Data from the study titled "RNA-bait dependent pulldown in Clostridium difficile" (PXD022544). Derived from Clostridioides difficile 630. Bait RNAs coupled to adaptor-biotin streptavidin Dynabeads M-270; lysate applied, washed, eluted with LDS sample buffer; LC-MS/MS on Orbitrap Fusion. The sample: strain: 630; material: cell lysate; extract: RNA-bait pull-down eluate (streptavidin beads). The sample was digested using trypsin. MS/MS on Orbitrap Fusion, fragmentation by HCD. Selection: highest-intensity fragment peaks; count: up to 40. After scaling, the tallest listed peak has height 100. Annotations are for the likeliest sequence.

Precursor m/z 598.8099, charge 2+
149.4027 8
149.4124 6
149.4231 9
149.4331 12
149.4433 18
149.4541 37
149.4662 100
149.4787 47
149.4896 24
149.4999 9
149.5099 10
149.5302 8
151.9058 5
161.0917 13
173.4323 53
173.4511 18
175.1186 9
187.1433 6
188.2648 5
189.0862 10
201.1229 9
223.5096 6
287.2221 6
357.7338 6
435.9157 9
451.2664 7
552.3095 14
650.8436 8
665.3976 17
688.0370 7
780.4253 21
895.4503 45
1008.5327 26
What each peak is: 175.1186 = y1, 451.2664 = y3, 552.3095 = y4, 665.3976 = y5, 780.4253 = y6, 895.4503 = y7, 1008.5327 = y8, 189.0862 = b2, 161.0917 = a2
Top hit: STIDDLTYIR
Reliability: very strong
Mods: none | Calculated mass: 1195.6085 Da | Share of listed intensity explained: 28% | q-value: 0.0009 | Protein: Cobyric acid synthase (cobQ, Q180T4) | Position in protein: 299-308 | Observed mass: 1195.605 Da